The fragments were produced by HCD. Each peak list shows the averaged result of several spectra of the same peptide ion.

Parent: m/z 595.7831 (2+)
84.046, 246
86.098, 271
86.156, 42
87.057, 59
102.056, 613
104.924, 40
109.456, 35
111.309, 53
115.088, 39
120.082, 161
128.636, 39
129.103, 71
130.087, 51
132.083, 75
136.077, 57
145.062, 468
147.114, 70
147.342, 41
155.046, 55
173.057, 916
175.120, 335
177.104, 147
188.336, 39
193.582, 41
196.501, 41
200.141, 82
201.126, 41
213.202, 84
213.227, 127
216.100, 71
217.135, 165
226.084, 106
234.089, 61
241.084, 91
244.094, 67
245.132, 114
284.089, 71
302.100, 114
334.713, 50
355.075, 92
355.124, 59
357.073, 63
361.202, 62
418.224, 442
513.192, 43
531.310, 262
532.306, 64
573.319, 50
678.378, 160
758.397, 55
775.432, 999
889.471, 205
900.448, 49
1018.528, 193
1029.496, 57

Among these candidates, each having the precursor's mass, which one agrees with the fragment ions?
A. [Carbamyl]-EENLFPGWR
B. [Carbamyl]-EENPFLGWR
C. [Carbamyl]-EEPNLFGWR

Answer: B

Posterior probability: 0.99
Peak assignments: 84.046 immonium E-H2O, 86.098 immonium L/I, 87.057 immonium N, 102.056 immonium E, 120.082 immonium F, 145.062 a1, 173.057 b1, 175.120 y1, 216.100 int(EN-CO), 217.135 int(PF-CO), 226.084 int(EN-H2O), 244.094 int(EN), 245.132 int(PF), 284.089 b2-H2O, 302.100 b2, 361.202 y2, 418.224 y3, 513.192 b4, 531.310 y4, 532.306 y4 13C, 678.378 y5, 758.397 y6-NH3, 775.432 y6, 889.471 y7, 1018.528 y8